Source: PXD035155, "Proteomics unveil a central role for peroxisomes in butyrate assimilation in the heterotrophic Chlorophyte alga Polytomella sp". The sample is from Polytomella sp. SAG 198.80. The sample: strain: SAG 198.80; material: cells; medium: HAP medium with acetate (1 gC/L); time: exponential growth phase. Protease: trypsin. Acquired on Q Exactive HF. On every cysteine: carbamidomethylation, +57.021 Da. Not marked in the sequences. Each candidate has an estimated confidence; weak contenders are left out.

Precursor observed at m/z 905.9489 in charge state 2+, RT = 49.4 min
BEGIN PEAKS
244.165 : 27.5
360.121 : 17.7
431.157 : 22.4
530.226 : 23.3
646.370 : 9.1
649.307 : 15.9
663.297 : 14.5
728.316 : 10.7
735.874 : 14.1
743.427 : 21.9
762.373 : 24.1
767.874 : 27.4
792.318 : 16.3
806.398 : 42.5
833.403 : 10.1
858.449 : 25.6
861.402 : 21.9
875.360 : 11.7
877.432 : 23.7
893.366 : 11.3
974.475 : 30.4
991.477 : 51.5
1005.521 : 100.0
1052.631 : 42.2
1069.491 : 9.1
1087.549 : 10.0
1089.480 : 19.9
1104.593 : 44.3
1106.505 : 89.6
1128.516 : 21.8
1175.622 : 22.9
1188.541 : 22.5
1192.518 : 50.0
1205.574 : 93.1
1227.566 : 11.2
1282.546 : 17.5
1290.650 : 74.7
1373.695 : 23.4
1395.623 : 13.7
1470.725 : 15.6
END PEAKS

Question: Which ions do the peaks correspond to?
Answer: 1005.521 [y9]; 1290.650 [y12]; 1104.593 [y10]; 244.165 [y2]; 767.874 [y14++]; 858.449 [y8]; 1373.695 [y13-CH4SO]; 530.226 [int(PM[Oxidation]DAV)]; 1175.622 [y11]; 431.157 [int(PM[Oxidation]DA)]; 743.427 [y7]; 360.121 [int(PM[Oxidation]D)]; 735.874 [y14-CH4SO++]; 1087.549 [y10-NH3]

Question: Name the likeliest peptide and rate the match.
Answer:
* IYPM[Oxidation]DAVFDTLADVPK, 0.99

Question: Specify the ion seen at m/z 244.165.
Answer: At m/z 244.165 the ion is y2, which denotes the last 2 residues (PK), charge 1+.

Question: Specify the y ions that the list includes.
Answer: y2, y7, y8, y9, y10, y11, y12 and y14.

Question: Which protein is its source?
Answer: Enoyl-ACP reductase (PPAR00522_LOCUS22069, A0A7S0VLZ7, Polytomella parva), residues 153 to 168; number of other genes with the same peptide: 1.

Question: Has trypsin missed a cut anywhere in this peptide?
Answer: None.